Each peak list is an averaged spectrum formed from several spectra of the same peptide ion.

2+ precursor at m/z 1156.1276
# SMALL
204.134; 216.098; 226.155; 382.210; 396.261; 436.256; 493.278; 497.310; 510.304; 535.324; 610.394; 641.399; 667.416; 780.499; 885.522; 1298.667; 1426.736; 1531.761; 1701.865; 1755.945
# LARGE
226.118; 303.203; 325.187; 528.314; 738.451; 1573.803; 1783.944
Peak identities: y2 +GK 204.134; y3 +V 303.203; y5 +PQ 528.314; y6 +L 641.399; y7 +P 738.451; y8 +F 885.522; y14 1531.761; y16 +GI 1701.865; b2 +KP 226.155; b4 +GL 396.261; b5 +T 497.310; b6 +L 610.394; b7 +G 667.416; b8 +I 780.499; b13 1298.667; b14 +Q 1426.736; b15 +F 1573.803; b17 +PL 1783.944; a17 1755.945; int. PQ 226.118; int. PQV 325.187; int. PQVG 382.210; int. PLPQ 436.256; int. PLPQV 535.324
Candidates:
- KPGLTLGIGC(cam)ETAQFPLPQVGK, 99%
Theoretical neutral mass: 2310.2406 Da
Explained intensity: 95%
Cleavages seen: 13 of 21
Protein: Glutamate--cysteine ligase (gshA, P0A6W9)
Species: Escherichia coli

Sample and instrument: Taxonomy: Escherichia coli. The data were collected using HCD fragmentation.